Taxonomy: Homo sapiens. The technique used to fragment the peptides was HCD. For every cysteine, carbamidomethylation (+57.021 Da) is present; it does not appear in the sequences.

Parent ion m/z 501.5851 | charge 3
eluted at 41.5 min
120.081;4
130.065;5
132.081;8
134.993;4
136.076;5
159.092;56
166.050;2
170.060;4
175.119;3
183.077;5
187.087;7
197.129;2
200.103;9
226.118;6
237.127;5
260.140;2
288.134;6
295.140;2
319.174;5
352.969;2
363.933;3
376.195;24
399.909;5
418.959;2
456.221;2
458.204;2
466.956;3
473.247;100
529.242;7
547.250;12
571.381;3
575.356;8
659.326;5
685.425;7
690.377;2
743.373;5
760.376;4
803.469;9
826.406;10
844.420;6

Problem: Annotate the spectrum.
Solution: 136.076 imm Y; 159.092 imm W; 175.119 y1; 197.129 int. PV; 226.118 int. PQ; 237.127 y5++; 260.140 int. TW-CO; 288.134 int. TW; 319.174 y3; 376.195 y4; 456.221 y5-NH3; 473.247 y5; 529.242 b5-H2O; 547.250 b5; 659.326 y6; 743.373 b7; 760.376 y7; 826.406 b8-H2O; 844.420 b8

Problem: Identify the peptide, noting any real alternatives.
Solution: APQSYPVTWPGSGR, fairly high